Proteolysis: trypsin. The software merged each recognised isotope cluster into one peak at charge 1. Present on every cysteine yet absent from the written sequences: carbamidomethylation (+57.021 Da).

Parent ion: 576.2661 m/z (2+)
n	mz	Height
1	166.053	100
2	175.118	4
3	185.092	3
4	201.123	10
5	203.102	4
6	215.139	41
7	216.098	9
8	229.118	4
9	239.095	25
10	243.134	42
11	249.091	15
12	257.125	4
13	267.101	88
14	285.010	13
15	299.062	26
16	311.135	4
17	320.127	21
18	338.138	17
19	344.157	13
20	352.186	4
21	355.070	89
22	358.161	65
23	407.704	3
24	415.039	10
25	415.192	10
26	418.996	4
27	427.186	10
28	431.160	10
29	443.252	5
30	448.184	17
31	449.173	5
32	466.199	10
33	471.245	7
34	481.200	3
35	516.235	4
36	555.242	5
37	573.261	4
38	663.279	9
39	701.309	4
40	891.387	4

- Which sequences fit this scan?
  IEDLSQQATM(ox), 99%

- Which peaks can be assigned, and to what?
  - 166.05: y1
- 267.10: y2
- 338.14: y3
- 466.20: y4
- 243.13: b2
- 358.16: b3
- 471.25: b4
- 203.10: y2-CH4SO
- 249.09: y2-H2O
- 320.13: y3-H2O
- 448.18: y4-H2O
- 449.17: y4-NH3
- 663.28: y6-H2O
- 891.39: y8-H2O
- 215.14: a2
- 443.25: a4
- 201.12: internal LS
- 216.10: internal SQ
- 229.12: internal DL
- 257.13: internal QQ
- 344.16: internal SQQ
- 415.19: internal SQQA

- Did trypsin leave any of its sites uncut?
  None.

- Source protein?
  Nascent polypeptide-associated complex subunit alpha (LOC118280025, A0A2H1W3F3, Spodoptera frugiperda), residues 121 to 130; number of other genes with the same peptide: 1.

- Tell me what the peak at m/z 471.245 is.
  m/z: 471.245 | Ion: b4 | Description: the first 4 residues (IEDL), charge 1+

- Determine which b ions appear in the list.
  b2, b3 and b4.